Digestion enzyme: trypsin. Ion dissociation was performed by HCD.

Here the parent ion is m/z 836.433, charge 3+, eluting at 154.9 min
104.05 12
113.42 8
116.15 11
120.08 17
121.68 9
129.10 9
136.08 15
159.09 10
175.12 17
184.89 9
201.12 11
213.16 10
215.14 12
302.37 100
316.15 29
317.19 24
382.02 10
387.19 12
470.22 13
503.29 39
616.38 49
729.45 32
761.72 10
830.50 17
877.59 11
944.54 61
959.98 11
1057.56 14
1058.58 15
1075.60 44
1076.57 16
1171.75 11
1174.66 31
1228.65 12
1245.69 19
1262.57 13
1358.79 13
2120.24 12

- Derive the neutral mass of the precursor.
  In daltons, 2506.277, from (m/z − 1.00728) × 3.

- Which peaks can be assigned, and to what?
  [(175.12, "y1 +R"), (317.19, "y3 +AA"), (503.29, "y5 +SV"), (616.38, "y6 +L"), (729.45, "y7 +L"), (830.50, "y8 +T"), (944.54, "y9 +N"), (1075.60, "y10 +M"), (1174.66, "y11 +V"), (1245.69, "y12 +A"), (1358.79, "y13 +L"), (316.15, "b3 +SDL"), (387.19, "b4 +A"), (1262.57, "b12"), (1057.56, "y10-H2O"), (1058.58, "y10-NH3"), (1228.65, "y12-NH3"), (470.22, "b5-H2O"), (201.12, "int LS"), (213.16, "int VL"), (215.14, "int TL"), (104.05, "Imm-M")]

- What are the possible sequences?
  {"SDLATMNTSEVLAVMNTLLSVAAR": "99%"}

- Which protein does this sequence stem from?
  Zinc finger ZZ-type and EF-hand domain-containing protein 1 (Zzef1, Q5SSH7, Mus musculus), residues 919 to 942 (other genes whose proteins hold it: 2).

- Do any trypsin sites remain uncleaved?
  Count: 0.

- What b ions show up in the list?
  b3, b4 and b12.

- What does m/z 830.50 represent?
  The peak at m/z 830.50 is y8: the last 8 residues (TLLSVAAR), charge 1+.